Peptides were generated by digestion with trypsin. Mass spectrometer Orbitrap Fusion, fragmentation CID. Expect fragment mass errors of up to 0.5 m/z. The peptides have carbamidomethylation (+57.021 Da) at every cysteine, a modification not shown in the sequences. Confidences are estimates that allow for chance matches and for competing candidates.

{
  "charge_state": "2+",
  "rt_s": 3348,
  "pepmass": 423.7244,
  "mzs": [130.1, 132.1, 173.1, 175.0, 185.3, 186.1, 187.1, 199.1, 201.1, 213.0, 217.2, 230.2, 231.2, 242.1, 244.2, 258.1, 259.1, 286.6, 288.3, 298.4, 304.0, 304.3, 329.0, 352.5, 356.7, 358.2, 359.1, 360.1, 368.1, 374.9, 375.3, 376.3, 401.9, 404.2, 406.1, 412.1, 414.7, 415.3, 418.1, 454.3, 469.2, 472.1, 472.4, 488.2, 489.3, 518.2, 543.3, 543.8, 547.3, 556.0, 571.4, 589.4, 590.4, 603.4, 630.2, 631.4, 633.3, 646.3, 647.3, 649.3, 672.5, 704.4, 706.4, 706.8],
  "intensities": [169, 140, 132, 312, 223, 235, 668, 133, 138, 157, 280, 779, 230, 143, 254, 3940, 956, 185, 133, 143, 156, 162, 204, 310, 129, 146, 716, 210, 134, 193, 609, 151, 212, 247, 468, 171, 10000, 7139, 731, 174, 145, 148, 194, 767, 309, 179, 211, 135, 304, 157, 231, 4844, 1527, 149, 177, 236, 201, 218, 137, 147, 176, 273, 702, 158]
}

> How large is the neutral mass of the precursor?
The value is 845.434 Da, the product of (m/z − 1.00728) and 2.

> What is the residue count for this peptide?
It has 7 residues.

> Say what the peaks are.
175.0 = y1 | 230.2 = a2 | 258.1 = b2 | 359.1 = b3 | 360.1 = b3 13C | 375.3 = y3 | 376.3 = y3 13C | 414.7 = parent-H2O²⁺ | 488.2 = y4 | 489.3 = y4 13C | 543.3 = b5 | 589.4 = y5 | 590.4 = y5 13C

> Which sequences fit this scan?
AWTLAER, probability 95%

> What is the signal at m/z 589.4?
The peak at m/z 589.4 is y5: the last 5 residues (TLAER), charge 1+.

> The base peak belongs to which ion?
That's parent-H2O²⁺ at m/z 414.7, in other words the whole peptide after loss of water.